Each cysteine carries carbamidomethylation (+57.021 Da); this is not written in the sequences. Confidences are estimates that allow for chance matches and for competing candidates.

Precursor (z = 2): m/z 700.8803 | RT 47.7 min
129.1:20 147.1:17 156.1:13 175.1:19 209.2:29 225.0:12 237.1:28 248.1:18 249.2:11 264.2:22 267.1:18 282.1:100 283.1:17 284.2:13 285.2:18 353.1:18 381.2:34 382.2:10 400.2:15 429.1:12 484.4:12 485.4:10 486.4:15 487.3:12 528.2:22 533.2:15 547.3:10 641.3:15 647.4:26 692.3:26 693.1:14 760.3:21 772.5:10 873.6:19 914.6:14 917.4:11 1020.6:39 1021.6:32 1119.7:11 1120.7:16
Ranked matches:
* SGHVFIINGDLTK - confident, 99%
Mods: none; Chemical formula: C63H101N17O19; Calculated monoisotopic mass: 1399.7460 Da; Error: +0.1 ppm; Share of listed intensity explained: 55%; Bond coverage: 8 of 12; Measured neutral mass: 1399.746 Da
Assigned peaks: y(1)-H2O = 129.1 | y(1) = 147.1 | y(2) = 248.1 | b(3)-H2O = 264.2 | b(3) = 282.1 | a(4) = 353.1 | b(4) = 381.2 | b(4) isotope = 382.2 | b(5) = 528.2 | y(5) = 533.2 | b(6) = 641.3 | y(6) = 647.4 | y(7) = 760.3 | y(8) = 873.6 | y(9) = 1020.6 | y(9) isotope = 1021.6 | y(10) = 1119.7

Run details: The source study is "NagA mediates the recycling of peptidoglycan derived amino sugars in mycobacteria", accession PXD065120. In terms of species, the sample is from Mycolicibacterium smegmatis. Recorded for this sample: material: whole cells; medium: Middlebrook 7H9; time: mid-exponential phase (OD600 0.8); genotype: nagA deletion mutant. The digesting enzyme was trypsin. Data were collected on Orbitrap Fusion. Fragments were measured at unit resolution, so match them within 0.5 m/z.